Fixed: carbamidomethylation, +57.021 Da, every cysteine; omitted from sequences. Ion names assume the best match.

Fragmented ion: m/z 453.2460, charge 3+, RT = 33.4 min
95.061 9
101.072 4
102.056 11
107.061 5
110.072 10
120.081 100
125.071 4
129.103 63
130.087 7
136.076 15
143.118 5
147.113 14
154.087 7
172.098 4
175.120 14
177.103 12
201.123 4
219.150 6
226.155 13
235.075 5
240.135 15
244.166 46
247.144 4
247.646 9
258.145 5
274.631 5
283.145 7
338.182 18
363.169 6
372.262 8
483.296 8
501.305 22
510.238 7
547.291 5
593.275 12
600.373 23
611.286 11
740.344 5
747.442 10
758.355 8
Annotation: 102.056 imm E, 120.081 imm F, 129.103 y1-18, 130.087 y1-17, 147.113 y1, 219.150 int. FV-28, 226.155 y2-18, 235.075 int. SM[+15.9949], 240.135 int. EK-18, 244.166 y2, 247.144 int. FV, 258.145 int. EK, 363.169 b3, 372.262 y3, 483.296 y4-18, 501.305 y4, 510.238 b4, 547.291 b5-64, 593.275 b5-18, 600.373 y5, 611.286 b5, 740.344 b6-18, 747.442 y6, 758.355 b6
Putative IDs:
* KSM[+15.9949]FTFVEKPK [0.99]
Formula: C63H100N14O17S; Precursor error: +3.7 ppm; Explained intensity: 76%; Order taken from the database: K1-M3

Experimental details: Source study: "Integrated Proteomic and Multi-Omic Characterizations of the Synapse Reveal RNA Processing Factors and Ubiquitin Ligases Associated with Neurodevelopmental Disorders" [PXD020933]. Species in the dataset: Homo sapiens and Mus musculus. Sample details: material: cortex; genotype: wild type; treatment: immunoprecipitation with anti-CUL3; time: adult; extract: immunoprecipitate. Proteins were proteolysed with trypsin. Fragmentation by HCD; spectra measured on Q Exactive.